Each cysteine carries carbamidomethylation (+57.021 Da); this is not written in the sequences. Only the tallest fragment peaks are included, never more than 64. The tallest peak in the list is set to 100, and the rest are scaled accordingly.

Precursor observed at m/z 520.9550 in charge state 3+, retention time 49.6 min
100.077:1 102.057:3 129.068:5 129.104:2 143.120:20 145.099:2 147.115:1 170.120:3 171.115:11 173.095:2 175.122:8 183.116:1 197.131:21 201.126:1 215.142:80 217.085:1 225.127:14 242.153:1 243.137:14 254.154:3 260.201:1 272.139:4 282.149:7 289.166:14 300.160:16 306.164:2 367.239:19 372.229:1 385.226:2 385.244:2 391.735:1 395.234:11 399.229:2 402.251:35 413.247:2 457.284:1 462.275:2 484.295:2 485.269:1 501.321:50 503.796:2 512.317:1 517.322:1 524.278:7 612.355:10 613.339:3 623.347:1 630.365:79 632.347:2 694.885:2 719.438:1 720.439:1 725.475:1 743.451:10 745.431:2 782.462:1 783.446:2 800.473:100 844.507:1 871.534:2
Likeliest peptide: ATTADKEVIDWALK
Match probability: 0.90
Close rivals: none close
Modified residues: none
Calculated mass: 1559.8195 Da
Mass error: +15.1 ppm
Explained intensity: 3%
Bonds covered: 7 of 13
Source protein: ABC transporter ATP-binding protein (fhuC, A0A1D2LKN1)
Position in protein: 111-124
Precursor neutral mass: 1559.843 Da
Stretches of unproven order: A1-T2, T3-E7, W11-A12
Assignments:
100.077 1 n/a
102.057 3 E immonium
129.068 5 n/a
129.104 2 y1-H2O
143.120 20 n/a
145.099 2 a2
147.115 1 y1
170.120 3 n/a
171.115 11 n/a
173.095 2 b2
175.122 8 n/a
183.116 1 n/a
197.131 21 n/a
201.126 1 n/a
215.142 80 n/a
217.085 1 n/a
225.127 14 n/a
242.153 1 n/a
243.137 14 n/a
254.154 3 n/a
260.201 1 y2
272.139 4 n/a
282.149 7 n/a
289.166 14 n/a
300.160 16 n/a
306.164 2 n/a
367.239 19 n/a
372.229 1 n/a
385.226 2 n/a
385.244 2 n/a
391.735 1 n/a
395.234 11 n/a
399.229 2 n/a
402.251 35 n/a
413.247 2 n/a
457.284 1 n/a
462.275 2 n/a
484.295 2 n/a
485.269 1 n/a
501.321 50 n/a
503.796 2 n/a
512.317 1 n/a
517.322 1 y4
524.278 7 n/a
612.355 10 n/a
613.339 3 n/a
623.347 1 n/a
630.365 79 n/a
632.347 2 y5
694.885 2 y12 2+
719.438 1 n/a
720.439 1 n/a
725.475 1 n/a
743.451 10 n/a
745.431 2 y6
782.462 1 n/a
783.446 2 n/a
800.473 100 n/a
844.507 1 y7
871.534 2 n/a
Probable co-eluting peptide: EIGLEVLNR/2 at m/z 521.81, with y1 175.12, b2 243.14, y2 289.17, b3 300.16, y3 402.25, b4 413.25, y4 501.32, y5 630.37, y6 743.45, y7 800.47

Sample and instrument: Conditions of this sample: material: bacterial cells; medium: meat simulation medium; time: exponential growth phase. Digested with trypsin. Spectra from Q Exactive HF-X, fragmentation method HCD.